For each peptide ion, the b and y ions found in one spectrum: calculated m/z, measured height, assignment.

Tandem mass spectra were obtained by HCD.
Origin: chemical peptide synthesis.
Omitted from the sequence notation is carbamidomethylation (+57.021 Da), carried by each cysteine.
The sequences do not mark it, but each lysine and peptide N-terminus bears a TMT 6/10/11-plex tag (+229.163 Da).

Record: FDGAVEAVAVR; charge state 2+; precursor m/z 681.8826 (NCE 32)
BEGIN PEAKS
• [492.266,100] [b(2)]
• [175.119,91] [y(1)]
• [871.500,84] [y(9)]
• [515.330,55] [y(5)]
• [848.435,46] [b(6)]
• [919.472,44] [b(7)]
• [986.527,33] [y(10)]
• [1089.578,32] [b(9)]
• [377.239,31] [b(1)]
• [719.393,28] [b(5)]
• [1018.541,26] [b(8)]
• [620.324,24] [b(4)]
• [1188.646,16] [b(10)]
• [644.373,11] [y(6)]
• [743.441,10] [y(7)]
• [549.287,8] [b(3)]
• [814.478,7] [y(8)]
• [274.187,6] [y(2)]
• [444.293,4] [y(4)]
• [258.169,1] [y(5)++]
END PEAKS

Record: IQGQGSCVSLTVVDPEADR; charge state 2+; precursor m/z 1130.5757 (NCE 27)
BEGIN PEAKS
• [587.278,100] [y(5)]
• [1673.873,20] [b(14)]
• [175.119,12] [y(1)]
• [343.254,6] [b(1)]
• [471.313,6] [b(2)]
• [361.183,4] [y(3)]
• [656.393,4] [b(4)]
• [1059.545,4] [b(8)]
• [702.305,3] [y(6)]
• [1201.606,3] [y(11)]
• [1259.661,3] [b(10)]
• [800.446,2] [b(6)]
• [801.374,2] [y(7)]
• [900.442,2] [y(8)]
• [960.477,2] [b(7)]
• [1001.490,2] [y(9)]
• [1146.578,2] [b(9)]
• [1360.709,2] [b(11)]
• [1459.778,2] [b(12)]
• [1558.846,2] [b(13)]
• [713.414,1] [b(5)]
• [1604.758,1] [y(15)]
END PEAKS

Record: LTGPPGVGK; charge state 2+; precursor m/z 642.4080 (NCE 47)
BEGIN PEAKS
• [343.254,100] [b(1)]
• [433.297,74] [y(2)]
• [501.323,70] [b(3)]
• [686.440,65] [y(5)]
• [444.302,53] [b(2)]
• [376.276,32] [y(1)]
• [783.493,32] [y(6)]
• [589.387,30] [y(4)]
• [840.514,20] [y(7)]
• [532.366,17] [y(3)]
• [752.450,16] [b(6)]
• [598.376,15] [b(4)]
• [941.562,8] [y(8)]
• [343.724,7] [y(5)++]
• [392.250,4] [y(6)++]
• [851.519,4] [b(7)]
• [908.540,2] [b(8)]
END PEAKS

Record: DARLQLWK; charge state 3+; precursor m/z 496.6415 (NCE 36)
BEGIN PEAKS
• [572.364,100] [y(7)++]
• [376.276,97] [y(1)]
• [562.355,61] [y(2)]
• [345.197,36] [b(1)]
• [675.439,26] [y(3)]
• [407.243,14] [b(5)++]
• [286.671,13] [b(3)++]
• [916.582,11] [y(5)]
• [556.824,8] [b(7)++]
• [416.234,7] [b(2)]
• [803.498,7] [y(4)]
• [463.785,6] [b(6)++]
• [685.419,6] [b(4)]
• [926.562,4] [b(6)]
• [281.681,3] [y(2)++]
• [343.213,3] [b(4)++]
END PEAKS

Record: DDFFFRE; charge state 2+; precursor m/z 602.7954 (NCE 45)
BEGIN PEAKS
• [460.224,100] [b(2)]
• [607.292,46] [b(3)]
• [345.197,21] [b(1)]
• [754.361,17] [b(4)]
• [745.367,14] [y(5)]
• [860.394,7] [y(6)]
• [304.162,6] [y(2)]
• [451.230,5] [y(3)]
• [148.060,4] [y(1)]
• [598.298,4] [y(4)]
• [901.429,3] [b(5)]
• [529.269,1] [b(6)++]
END PEAKS